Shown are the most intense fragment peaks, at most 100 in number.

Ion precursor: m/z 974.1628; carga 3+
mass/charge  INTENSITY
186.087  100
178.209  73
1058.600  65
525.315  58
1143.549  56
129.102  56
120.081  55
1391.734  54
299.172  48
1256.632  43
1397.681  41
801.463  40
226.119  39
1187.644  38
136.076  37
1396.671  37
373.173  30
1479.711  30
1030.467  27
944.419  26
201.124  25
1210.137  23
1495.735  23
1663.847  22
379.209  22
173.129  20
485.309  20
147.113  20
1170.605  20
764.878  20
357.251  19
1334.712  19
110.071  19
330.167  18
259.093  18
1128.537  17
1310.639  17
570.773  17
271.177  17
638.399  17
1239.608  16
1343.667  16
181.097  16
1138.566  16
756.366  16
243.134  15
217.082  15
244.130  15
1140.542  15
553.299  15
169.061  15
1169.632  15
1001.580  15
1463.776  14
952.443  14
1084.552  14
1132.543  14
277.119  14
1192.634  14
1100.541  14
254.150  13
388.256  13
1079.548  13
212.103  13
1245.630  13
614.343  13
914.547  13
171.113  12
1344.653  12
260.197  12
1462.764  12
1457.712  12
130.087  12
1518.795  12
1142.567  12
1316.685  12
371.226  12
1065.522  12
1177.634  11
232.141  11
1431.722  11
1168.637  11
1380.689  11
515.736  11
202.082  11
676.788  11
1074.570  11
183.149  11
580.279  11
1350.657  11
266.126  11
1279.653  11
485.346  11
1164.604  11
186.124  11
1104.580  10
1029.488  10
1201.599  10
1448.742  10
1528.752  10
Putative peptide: unidentified
Observed mass: 2919.467 Da

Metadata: Species of origin: Borreliella burgdorferi.